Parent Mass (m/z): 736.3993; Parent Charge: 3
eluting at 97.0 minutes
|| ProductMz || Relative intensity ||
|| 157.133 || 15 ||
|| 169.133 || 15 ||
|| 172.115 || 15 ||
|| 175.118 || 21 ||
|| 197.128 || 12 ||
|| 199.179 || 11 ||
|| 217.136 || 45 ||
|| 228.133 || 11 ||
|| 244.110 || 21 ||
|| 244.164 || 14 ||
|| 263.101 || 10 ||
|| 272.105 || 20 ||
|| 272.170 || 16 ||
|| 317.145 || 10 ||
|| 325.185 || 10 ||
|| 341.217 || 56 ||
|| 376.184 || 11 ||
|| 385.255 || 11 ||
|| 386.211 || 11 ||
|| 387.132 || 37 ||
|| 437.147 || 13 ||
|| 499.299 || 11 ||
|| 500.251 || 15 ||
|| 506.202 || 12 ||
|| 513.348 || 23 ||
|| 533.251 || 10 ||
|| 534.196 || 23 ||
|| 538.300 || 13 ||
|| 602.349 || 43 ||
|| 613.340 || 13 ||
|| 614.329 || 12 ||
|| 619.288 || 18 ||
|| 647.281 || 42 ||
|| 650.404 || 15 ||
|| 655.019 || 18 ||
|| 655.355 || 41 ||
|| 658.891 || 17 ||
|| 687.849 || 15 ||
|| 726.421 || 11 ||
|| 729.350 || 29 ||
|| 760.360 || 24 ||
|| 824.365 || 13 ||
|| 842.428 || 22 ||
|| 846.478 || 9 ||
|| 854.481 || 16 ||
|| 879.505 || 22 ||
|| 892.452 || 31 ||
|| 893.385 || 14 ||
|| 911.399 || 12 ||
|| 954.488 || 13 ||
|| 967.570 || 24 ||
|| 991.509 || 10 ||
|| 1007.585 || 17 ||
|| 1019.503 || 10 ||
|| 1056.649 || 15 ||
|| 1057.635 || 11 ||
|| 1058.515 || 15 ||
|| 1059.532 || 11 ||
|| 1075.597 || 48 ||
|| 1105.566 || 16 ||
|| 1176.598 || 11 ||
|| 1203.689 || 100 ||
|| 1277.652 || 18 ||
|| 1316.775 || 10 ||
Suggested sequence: MIPC[+71.0371]DFLIPVQTQHPIRK (very likely)
Modified residues: propionamide on C4; Molecular formula: C100H163N27O25S2; Error: +0.3 ppm; Cleavages seen: 7 of 17; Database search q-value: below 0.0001; Protein's organism: Homo sapiens; Observed mass: 2206.176 Da; Residues whose order the peaks leave open: M1-I2, P3-C4, D5-L7, P9-Q11, T12-Q13, P15-K18
Annotated peaks: y10 1203.689 | a2 217.136 | y10 2+ 602.349 | int. PC[+71.0371]DFL 647.281 | y16 3+ isotope 655.355 | int. PC[+71.0371]D 387.132 | int. PC[+71.0371]DF 534.196 | y4 513.348 | y7 879.505 | y16 3+ 655.019 | y11 2+ 658.891 | y5 650.404 | int. C[+71.0371]DF 437.147 | int. DFL 376.184 | y11 1316.775 | int. PVQ 325.185 | y14 2+ 846.478

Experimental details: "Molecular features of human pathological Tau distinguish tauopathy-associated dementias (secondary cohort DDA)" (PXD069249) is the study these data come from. Origin (species): Homo sapiens. Sample conditions: material: brain tissue, Brodmann area 39; extract: sarkosyl-insoluble fraction; clinical group: corticobasal degeneration. Protease used: trypsin. Fragment spectra were generated by HCD and measured on Q Exactive HF.